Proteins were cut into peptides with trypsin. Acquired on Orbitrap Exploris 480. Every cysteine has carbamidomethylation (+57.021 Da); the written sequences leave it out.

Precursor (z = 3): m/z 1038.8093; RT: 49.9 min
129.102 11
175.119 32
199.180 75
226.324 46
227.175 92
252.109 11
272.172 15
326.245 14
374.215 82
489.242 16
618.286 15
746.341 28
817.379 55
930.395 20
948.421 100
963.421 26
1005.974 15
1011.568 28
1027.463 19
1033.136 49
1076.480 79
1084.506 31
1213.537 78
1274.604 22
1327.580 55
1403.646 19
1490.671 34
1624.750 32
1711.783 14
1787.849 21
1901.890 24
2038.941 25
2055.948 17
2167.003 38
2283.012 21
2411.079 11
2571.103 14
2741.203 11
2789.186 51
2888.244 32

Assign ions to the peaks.
175.119 y(1), 374.215 y(3), 489.242 y(4), 618.286 y(5), 746.341 y(6), 817.379 y(7), 948.421 y(8), 1076.480 y(9), 1213.537 y(10), 1327.580 y(11), 1624.750 y(14), 1711.783 y(15), 2283.012 y(20), 2411.079 y(21), 2571.103 y(22), 2789.186 y(24), 930.395 y(24)^3, 2888.244 y(25), 963.421 y(25)^3, 227.175 b(2), 326.245 b(3), 1274.604 b(11), 1403.646 b(12), 1490.671 b(13), 1787.849 b(16), 1901.890 b(17), 2038.941 b(18), 2167.003 b(19), 2741.203 b(24), 199.180 a(2), 1033.136 parent-NH3^3, 252.109 int NH

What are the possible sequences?
#1 LLVSMCQGNRDESPSINHQMAQEDAQR, 99%